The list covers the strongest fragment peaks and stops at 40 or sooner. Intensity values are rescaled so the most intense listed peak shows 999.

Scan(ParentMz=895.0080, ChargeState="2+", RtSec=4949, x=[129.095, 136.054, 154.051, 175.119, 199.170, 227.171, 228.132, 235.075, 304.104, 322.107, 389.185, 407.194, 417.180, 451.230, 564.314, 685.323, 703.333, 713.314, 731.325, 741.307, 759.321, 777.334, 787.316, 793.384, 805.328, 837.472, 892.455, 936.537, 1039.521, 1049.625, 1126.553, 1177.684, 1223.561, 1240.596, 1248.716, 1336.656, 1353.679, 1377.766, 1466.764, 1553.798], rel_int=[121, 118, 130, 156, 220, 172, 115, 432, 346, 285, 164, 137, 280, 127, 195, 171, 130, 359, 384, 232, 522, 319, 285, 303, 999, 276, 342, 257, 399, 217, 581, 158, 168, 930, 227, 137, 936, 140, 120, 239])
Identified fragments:
837.472,y7+
936.537,y8+ +V
1049.625,y9+ +L
1177.684,y10+ +Q
1248.716,y11+ +A
1377.766,y12+ +E
Sequence: LLGQEAQLVFDTLITK - very likely, 90%
Mods: none
Calculated monoisotopic mass: 1788.0033 Da
Error: -1.0 ppm
Matched intensity: 11%
Backbone bonds with an ion: 6 of 15
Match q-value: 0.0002
Measured neutral mass: 1788.001 Da
Order not fixed by the main ion series: L1-Q4, F10-K16

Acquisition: Digest: trypsin.